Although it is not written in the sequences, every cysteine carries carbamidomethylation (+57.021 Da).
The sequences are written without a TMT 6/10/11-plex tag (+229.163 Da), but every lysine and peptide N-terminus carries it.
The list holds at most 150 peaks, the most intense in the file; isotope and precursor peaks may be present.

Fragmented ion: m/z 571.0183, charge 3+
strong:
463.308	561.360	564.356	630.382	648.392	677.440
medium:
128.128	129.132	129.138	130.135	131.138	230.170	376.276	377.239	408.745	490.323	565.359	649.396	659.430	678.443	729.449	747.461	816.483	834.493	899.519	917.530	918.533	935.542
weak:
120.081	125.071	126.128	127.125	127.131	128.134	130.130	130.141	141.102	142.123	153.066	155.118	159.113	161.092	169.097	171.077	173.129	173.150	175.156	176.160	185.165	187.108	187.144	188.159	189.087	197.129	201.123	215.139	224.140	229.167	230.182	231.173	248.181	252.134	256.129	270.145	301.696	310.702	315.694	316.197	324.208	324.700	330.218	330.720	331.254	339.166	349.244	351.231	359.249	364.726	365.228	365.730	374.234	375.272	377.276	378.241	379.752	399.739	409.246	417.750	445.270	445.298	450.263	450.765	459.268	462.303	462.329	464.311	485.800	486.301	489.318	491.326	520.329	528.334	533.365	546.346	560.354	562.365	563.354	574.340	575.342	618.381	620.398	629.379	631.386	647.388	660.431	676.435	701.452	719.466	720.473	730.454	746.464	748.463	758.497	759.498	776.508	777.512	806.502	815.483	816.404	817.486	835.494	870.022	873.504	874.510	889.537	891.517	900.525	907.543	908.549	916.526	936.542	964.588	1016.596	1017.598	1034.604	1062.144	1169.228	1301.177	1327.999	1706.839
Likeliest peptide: FLASVSTVLTSK
Conf.: confident
Alternatives: none in contention
Modifications: only the fixed ones | Molecular formula: C73[13C]8H137N15[15N]2O22 | Theoretical neutral mass: 1710.0333 Da | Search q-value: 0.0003 | Residues whose order the peaks leave open: none
Explained peaks: 120.081 Imm-F; 126.128 reporter; 127.125 reporter; 127.131 reporter; 128.128 reporter; 128.134 reporter; 129.132 reporter; 129.138 reporter; 130.130 reporter; 130.135 reporter; 130.141 reporter; 131.138 reporter; 159.113 internal SV-CO; 161.092 internal ST-CO; 169.097 internal SV-H2O; 171.077 internal ST-H2O; 173.129 internal TV-CO; 187.108 internal SV; 187.144 internal LT-CO; 189.087 internal ST; 197.129 internal LT-H2O; 201.123 internal TV; 215.139 internal LT; 230.170 cleaved tag; 231.173 cleaved tag isotope; 330.218 y4-H2O++; 330.720 y4-H2O++ isotope; 349.244 a1; 359.249 y1-NH3; 376.276 y1; 377.239 b1; 377.276 y1 isotope; 378.241 b1 isotope; 379.752 y5-H2O++; 445.298 y2-H2O; 462.329 a2; 463.308 y2; 464.311 y2 isotope; 490.323 b2; 491.326 b2 isotope; 533.365 a3; 546.346 y3-H2O; 561.360 b3; 562.365 b3 isotope; 564.356 y3; 565.359 y3 isotope; 620.398 a4; 630.382 b4-H2O; 631.386 b4-H2O isotope; 648.392 b4; 649.396 b4 isotope; 659.430 y4-H2O; 660.431 y4-H2O isotope; 677.440 y4; 678.443 y4 isotope; 719.466 a5; 720.473 a5 isotope; 729.449 b5-H2O; 730.454 b5-H2O isotope; 747.461 b5; 748.463 b5 isotope; 758.497 y5-H2O; 759.498 y5-H2O isotope; 776.508 y5; 777.512 y5 isotope; 806.502 a6; 816.483 b6-H2O; 817.486 b6-H2O isotope; 834.493 b6; 835.494 b6 isotope; 907.543 a7; 908.549 a7 isotope; 917.530 b7-H2O; 918.533 b7-H2O isotope; 935.542 b7; 936.542 b7 isotope; 964.588 y7; 1016.596 b8-H2O; 1017.598 b8-H2O isotope; 1034.604 b8

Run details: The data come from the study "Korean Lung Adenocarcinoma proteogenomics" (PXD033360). Sample origin: Homo sapiens. Experimental condition: material: lung tissue; clinical group: never-smoker lung adenocarcinoma without EGFR or ALK alteration; extract: tryptic peptides, high-pH reversed-phase fraction, global proteome; fraction: 11. Proteins were proteolysed with trypsin. Fragment spectra were generated by HCD and measured on Q Exactive.